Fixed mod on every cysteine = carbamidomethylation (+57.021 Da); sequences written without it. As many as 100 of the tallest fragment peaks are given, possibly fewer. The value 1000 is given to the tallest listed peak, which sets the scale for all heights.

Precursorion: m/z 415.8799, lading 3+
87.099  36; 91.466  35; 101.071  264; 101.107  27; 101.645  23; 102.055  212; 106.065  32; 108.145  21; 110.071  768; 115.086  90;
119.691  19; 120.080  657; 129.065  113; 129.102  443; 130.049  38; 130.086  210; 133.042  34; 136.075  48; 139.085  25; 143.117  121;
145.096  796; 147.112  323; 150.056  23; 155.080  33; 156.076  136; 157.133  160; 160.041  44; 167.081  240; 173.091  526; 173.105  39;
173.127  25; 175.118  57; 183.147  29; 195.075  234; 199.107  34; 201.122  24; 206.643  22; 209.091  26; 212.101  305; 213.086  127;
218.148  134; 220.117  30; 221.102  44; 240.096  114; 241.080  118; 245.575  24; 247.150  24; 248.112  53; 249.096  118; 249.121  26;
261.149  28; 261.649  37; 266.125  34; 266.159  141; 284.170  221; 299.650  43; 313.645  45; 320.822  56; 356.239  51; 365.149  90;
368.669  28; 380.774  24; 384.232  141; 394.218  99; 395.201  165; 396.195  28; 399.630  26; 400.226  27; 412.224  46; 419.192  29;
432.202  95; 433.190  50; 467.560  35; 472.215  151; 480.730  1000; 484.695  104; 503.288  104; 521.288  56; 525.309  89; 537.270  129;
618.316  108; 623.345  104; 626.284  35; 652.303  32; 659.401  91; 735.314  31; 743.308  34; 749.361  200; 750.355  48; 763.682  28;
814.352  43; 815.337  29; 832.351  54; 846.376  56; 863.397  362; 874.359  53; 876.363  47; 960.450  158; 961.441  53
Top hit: TALPNMDREAK
Confidence in the match: 99%
Calculated monoisotopic mass: 1244.6183 Da
Intensity explained: 44%
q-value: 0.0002
Fragment ions: {"y1": 147.112, "y2": 218.148, "y4": 503.288, "y5": 618.316, "y6": 749.361, "y7": 863.397, "y7++": 432.202, "y8": 960.450, "y8++": 480.730, "y8+++": 320.822, "y9++": 537.270, "b2": 173.091, "y1-H2O": 129.102, "y1-NH3": 130.086, "y2-NH3": 201.122, "y7-NH3": 846.376, "y8-NH3++": 472.215, "b2-H2O": 155.080, "a2": 145.096, "int(PNMDRE)": 743.308, "imm. K": 101.107, "imm. E": 102.055}

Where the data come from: Sample organism: Homo sapiens. Recorded for this sample: material: urine; time: within 72 hours of birth; extract: MStern Blotting tryptic digest. Enzyme used for proteolysis: trypsin. Acquired on Q Exactive with HCD.